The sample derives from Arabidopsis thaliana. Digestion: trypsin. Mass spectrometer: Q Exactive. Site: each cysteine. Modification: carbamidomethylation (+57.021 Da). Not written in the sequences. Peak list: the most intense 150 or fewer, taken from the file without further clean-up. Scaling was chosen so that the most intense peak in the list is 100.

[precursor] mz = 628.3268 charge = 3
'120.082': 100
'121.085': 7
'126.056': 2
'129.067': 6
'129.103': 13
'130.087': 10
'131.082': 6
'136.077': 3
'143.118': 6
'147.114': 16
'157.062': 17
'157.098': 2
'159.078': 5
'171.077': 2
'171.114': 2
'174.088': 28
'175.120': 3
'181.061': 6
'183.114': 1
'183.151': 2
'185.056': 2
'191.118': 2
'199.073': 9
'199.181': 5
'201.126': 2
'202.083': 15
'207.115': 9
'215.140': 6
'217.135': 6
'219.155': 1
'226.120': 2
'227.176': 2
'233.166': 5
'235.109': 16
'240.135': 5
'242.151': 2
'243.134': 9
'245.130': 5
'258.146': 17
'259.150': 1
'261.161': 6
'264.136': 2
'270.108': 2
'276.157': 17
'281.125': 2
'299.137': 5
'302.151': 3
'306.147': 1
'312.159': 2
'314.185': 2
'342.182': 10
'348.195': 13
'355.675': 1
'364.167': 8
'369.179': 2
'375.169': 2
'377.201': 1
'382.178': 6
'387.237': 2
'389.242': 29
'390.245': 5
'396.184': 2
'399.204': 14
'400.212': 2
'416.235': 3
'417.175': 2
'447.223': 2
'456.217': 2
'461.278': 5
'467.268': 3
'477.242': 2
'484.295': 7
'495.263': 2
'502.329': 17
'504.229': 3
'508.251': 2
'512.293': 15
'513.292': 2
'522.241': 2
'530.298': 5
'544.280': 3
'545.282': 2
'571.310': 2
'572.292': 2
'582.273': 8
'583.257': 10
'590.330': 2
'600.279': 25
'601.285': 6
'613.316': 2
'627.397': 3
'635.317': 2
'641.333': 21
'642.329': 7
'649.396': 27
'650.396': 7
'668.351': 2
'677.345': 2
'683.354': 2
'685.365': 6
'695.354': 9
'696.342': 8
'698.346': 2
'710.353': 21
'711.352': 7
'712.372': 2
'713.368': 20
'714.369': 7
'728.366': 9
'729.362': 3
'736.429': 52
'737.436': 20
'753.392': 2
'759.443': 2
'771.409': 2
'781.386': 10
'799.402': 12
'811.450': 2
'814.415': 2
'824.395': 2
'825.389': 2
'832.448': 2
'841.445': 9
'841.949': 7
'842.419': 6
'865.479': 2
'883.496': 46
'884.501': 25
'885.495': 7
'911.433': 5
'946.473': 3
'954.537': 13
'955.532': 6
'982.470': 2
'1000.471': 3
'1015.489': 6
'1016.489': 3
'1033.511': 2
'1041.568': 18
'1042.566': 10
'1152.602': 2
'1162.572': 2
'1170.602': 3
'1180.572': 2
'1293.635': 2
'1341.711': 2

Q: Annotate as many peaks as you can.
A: 120.082 = imm(F), 121.085 = imm(F) iso1, 129.103 = y1-H2O, 130.087 = y1-NH3, 131.082 = SA-CO internal, 143.118 = GL-CO internal, 147.114 = y1, 159.078 = SA internal, 171.114 = GL internal, 174.088 = a2, 185.056 = b2-NH3, 199.181 = IL-CO internal, 202.083 = b2, 207.115 = FS-CO internal, 215.140 = LE-CO internal, 217.135 = PF-CO internal, 227.176 = IL internal, 233.166 = FI-CO internal, 235.109 = FS internal, 243.134 = LE internal, 245.130 = PF internal, 258.146 = y2-H2O, 259.150 = y2-H2O iso1, 261.161 = FI internal, 276.157 = y2, 281.125 = b3-H2O, 299.137 = b3, 302.151 = PFG internal, 306.147 = SAF internal, 342.182 = PPF internal, 348.195 = SFI internal, 364.167 = FSF-H2O internal, 382.178 = FSF internal, 389.242 = y3, 390.245 = y3 iso1, 396.184 = b4, 399.204 = PPFG internal, 447.223 = FGLE internal, 461.278 = SFIL internal, 495.263 = FSFI internal, 502.329 = y4, 512.293 = PPFGL internal, 513.292 = PPFGL internal iso1, 544.280 = PFGLE internal, 545.282 = PFGLE internal iso1, 582.273 = b6-H2O, 583.257 = b6-NH3, 600.279 = b6, 601.285 = b6 iso1, 641.333 = PPFGLE internal, 649.396 = y5, 650.396 = y5 iso1, 695.354 = b7-H2O, 696.342 = b7-NH3, 713.368 = b7, 714.369 = b7 iso1, 736.429 = y6, 737.436 = y6 iso1, 814.415 = a8, 824.395 = b8-H2O, 825.389 = b8-NH3, 832.448 = y15-H2O++, 841.445 = y15++, 841.949 = y15++ iso1, 842.419 = b8, 865.479 = y7-H2O, 883.496 = y7, 884.501 = y7 iso1, 911.433 = b9-H2O, 954.537 = y8, 955.532 = y8 iso1, 982.470 = b10-H2O, 1000.471 = b10, 1041.568 = y9, 1042.566 = y9 iso1, 1152.602 = y10-H2O, 1170.602 = y10

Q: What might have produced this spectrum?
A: NSPPFGLESAFSFILEK
How sure: 0.99

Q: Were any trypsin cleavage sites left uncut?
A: None.

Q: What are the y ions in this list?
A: y1, y2, y3, y4, y5, y6, y7, y8, y9, y10 and y15.

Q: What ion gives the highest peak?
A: That peak, m/z 120.082, is imm(F): the immonium ion of phenylalanine.